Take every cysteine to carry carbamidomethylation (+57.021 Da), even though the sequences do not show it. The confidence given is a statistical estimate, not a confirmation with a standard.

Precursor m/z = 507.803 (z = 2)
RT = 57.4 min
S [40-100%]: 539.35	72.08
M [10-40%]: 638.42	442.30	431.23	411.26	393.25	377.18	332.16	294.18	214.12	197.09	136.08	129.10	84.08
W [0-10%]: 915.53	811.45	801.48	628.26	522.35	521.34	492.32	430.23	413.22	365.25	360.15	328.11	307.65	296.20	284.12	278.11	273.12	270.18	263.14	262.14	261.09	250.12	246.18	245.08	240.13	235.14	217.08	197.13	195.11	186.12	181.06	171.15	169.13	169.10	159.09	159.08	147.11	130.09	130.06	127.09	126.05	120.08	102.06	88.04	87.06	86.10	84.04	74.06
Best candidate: VNYVPPVVK
Confidence: 99%
Mods: none
Theoretical neutral mass: 1013.5910 Da
Matched intensity: 74%
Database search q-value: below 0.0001
Organism: Mytilus edulis
Peak assignments: y1+ 147.11, y2+ 246.18, y4+ 442.30, y5+ 539.35, y5++ 270.18, y6+ 638.42, y7+ 801.48, y8+ 915.53, b2+ 214.12, b3+ 377.18, y1-H2O+ 129.10, y1-NH3+ 130.09, b2-NH3+ 197.09, b3-NH3+ 360.15, a2+ 186.12, internal VP-CO 169.13, internal PP 195.11, internal VP 197.13, internal YV-CO 235.14, internal NY-CO 250.12, internal YV 263.14, internal NY 278.11, internal VPP 294.18, internal PVV 296.20, internal VPPV 393.25, imm V 72.08, imm K-NH3 84.08, imm N 87.06, imm Y 136.08

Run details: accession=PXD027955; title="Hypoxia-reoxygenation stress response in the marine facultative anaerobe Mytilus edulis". Sample: Mytilus edulis. Sample details: material: digestive gland mitochondria; extract: phosphoprotein enrichment; treatment: normoxic control. The proteins were cleaved with trypsin. Instrument of acquisition: Q Exactive.